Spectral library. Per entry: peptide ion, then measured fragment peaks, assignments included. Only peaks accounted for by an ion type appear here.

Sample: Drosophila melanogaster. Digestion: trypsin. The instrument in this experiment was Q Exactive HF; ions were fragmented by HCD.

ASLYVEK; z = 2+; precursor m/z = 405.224
72.082 = 57 imm(V)
84.082 = 17 imm(K-NH3)
86.097 = 100 imm(L/I)
102.056 = 12 imm(E)
129.103 = 29 y1-H2O
130.087 = 14 y1-NH3
131.082 = 31 a2
136.076 = 22 imm(Y)
147.113 = 42 y1
159.077 = 27 b2
173.129 = 18 int SL-CO
201.125 = 8 int SL
254.151 = 10 b3-H2O
258.146 = 21 y2-H2O
276.157 = 26 y2
364.189 = 11 int SLY
375.225 = 27 y3
538.289 = 36 y4
651.374 = 18 y5
Match probability: 99%

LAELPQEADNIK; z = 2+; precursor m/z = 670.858
102.055 = 3 imm(E)
147.113 = 3 y1
157.134 = 21 a2
185.129 = 52 b2
200.140 = 4 int NI-CO
201.087 = 6 int AE
215.139 = 4 int EL-CO
226.119 = 6 int PQ
228.134 = 3 int NI
243.134 = 5 int EL
286.176 = 3 a3
314.171 = 63 b3
355.162 = 5 int PQE
374.240 = 6 y3
399.261 = 4 a4
426.201 = 3 int PQEA
427.256 = 4 b4
449.218 = 2 y8-NH3++
457.732 = 20 y8++
489.266 = 4 y4
541.224 = 7 int PQEAD
560.306 = 8 y5
689.349 = 12 y6
800.381 = 4 y7-NH3
817.406 = 7 y7
897.428 = 9 y8-NH3
914.460 = 100 y8
1027.536 = 12 y9
1156.578 = 8 y10
1227.609 = 2 y11
Match probability: 99%